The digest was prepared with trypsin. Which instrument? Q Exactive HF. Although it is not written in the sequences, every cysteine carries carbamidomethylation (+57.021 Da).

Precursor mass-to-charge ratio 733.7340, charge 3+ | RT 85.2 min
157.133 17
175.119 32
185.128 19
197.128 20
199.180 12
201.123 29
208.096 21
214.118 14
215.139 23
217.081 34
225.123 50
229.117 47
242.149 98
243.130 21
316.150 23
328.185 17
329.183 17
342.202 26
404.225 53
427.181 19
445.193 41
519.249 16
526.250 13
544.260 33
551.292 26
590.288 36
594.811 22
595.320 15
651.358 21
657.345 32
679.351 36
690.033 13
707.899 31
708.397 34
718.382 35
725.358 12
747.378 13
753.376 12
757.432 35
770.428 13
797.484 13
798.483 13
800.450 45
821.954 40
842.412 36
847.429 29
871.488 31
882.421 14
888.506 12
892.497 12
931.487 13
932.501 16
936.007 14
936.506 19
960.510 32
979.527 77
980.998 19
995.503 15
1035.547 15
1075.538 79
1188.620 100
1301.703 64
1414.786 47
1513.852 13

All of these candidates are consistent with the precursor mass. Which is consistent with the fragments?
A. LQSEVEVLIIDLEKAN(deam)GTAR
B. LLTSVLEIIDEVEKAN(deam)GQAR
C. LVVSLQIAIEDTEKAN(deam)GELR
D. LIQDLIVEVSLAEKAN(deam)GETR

Answer: A

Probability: 0.99
Marked peaks: 1188.620 -> y11, 242.149 -> b2, 1075.538 -> y10, 979.527 -> y18^2, 1301.703 -> y12, 404.225 -> y4, 225.123 -> b2-NH3, 229.117 -> EV internal, 1414.786 -> y13, 445.193 -> SEVE internal, 821.954 -> y15^2, 590.288 -> y6, 718.382 -> y7, 757.432 -> y14^2, 708.397 -> y13^2 13C, 217.081 -> SE internal, 175.119 -> y1, 960.510 -> y9, 871.488 -> y16^2, 707.899 -> y13^2, 201.123 -> EV-CO internal, 847.429 -> y8, 342.202 -> EVL internal, 316.150 -> SEV internal, 594.811 -> y11^2, 651.358 -> y12^2, 936.506 -> y17^2 13C, 328.185 -> VEV internal, 329.183 -> b3, 519.249 -> y5, 936.007 -> y17^2, 1513.852 -> y14